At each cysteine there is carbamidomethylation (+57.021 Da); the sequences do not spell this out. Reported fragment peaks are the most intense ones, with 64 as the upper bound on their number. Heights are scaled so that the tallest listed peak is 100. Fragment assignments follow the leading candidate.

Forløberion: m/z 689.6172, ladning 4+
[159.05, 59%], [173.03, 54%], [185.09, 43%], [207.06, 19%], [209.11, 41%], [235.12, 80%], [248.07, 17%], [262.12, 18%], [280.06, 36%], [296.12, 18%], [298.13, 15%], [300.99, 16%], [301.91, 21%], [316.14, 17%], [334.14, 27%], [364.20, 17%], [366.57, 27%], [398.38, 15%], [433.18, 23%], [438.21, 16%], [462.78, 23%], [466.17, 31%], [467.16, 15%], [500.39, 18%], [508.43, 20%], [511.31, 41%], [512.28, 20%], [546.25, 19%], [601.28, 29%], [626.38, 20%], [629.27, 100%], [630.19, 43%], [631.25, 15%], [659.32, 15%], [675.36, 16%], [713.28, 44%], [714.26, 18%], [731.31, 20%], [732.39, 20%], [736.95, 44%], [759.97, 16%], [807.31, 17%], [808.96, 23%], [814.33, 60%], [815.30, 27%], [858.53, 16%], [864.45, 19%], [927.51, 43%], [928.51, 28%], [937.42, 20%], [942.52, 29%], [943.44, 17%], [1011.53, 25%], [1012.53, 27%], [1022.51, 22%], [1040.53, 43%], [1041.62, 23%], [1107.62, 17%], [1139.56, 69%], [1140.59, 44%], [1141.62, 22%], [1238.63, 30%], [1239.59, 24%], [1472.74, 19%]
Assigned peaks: y1+ (185.09); y2+ (298.13); y4+ (511.31); y5+ (626.38); y6+ (713.28); y7+ (814.33); y8+ (927.51); y9+ (1040.53); y10+ (1139.56); y13+ (1472.74); y13++ (736.95); b2+ (209.11); b3+ (280.06); b4+ (466.17); b5+ (629.27); b14++ (808.96); b15++ (858.53); b3-H2O+ (262.12); a4+ (438.21); a5+ (601.28); y9-H2O+ or b18++ (1022.51); y11+ or y21++ (1238.63); W immonium (159.05); b5+ M+1 (630.19); y6+ M+1 (714.26); y7+ M+1 (815.30); y8+ M+1 (928.51); y9+ M+1 (1041.62); y10+ M+1 (1140.59)
Potential peptides:
1) HAAWYPSEILDPHVVLLTSDNVIR(+10), 0.99
Elemental formula: C120[13C]6H193N29[15N]4O36 | Precursor mass error: +1.0 ppm | Share of listed intensity explained: 57% | Backbone bonds with an ion: 14 of 23 | Source protein: Nuclear pore complex protein Nup88 (NUP88, Q99567) | Location: 175-198 | Organism: Homo sapiens | Order not shown by the fragments: H1-A2, P6-D11, P12-V14, N21-V22

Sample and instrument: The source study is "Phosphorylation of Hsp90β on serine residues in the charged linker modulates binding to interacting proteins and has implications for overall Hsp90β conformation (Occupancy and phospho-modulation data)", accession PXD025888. Organism of origin: Homo sapiens. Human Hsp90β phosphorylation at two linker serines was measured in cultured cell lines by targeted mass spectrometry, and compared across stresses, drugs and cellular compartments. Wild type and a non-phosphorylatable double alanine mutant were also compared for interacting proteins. The measurements were made on Orbitrap Fusion. Fragments were measured at unit resolution, so match them within 0.5 m/z.